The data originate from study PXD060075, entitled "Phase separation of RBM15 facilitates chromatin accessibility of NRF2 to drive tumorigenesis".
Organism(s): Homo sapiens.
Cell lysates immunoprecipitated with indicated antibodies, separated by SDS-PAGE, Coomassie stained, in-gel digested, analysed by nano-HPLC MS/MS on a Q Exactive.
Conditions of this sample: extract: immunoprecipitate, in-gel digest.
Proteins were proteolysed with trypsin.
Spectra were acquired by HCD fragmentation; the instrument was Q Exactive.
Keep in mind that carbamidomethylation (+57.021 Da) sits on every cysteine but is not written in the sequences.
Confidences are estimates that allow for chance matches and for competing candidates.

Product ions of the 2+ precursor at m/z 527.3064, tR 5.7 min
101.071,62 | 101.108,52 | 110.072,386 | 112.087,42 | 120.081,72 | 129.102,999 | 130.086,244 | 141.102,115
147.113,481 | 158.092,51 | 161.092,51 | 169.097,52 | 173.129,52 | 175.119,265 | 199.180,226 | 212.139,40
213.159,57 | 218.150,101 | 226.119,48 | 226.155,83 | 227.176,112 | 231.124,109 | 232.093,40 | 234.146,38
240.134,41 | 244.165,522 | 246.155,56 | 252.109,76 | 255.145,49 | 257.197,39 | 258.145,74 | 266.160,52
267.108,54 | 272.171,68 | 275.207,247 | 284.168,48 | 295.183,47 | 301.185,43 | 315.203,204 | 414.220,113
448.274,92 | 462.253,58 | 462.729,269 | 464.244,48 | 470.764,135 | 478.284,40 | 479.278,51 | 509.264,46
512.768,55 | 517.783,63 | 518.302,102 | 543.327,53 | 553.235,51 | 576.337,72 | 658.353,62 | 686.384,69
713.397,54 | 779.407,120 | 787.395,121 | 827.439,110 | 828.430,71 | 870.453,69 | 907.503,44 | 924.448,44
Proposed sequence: ILNHSVDKK
Reliability: favoured
Not ruled out: IINHSVDKK [outside chance]
The sequence fits with Ile and with Leu.
Precursor neutral mass: 1052.598 Da
Ion assignments, taking the likeliest candidate:
ion	m/z
y1-H2O	129.102
y1	147.113
imm(H)	110.072
y2	275.207
y1-NH3	130.086
a2	199.180
y8++	470.764
b7	779.407
y7++	414.220
b2	227.176
y7	827.439
precursor-H2O++	518.302
y5	576.337
y8-NH3++	462.253
y6	713.397
imm(K)	101.108
b8	907.503
b4	478.284
y2-H2O	257.197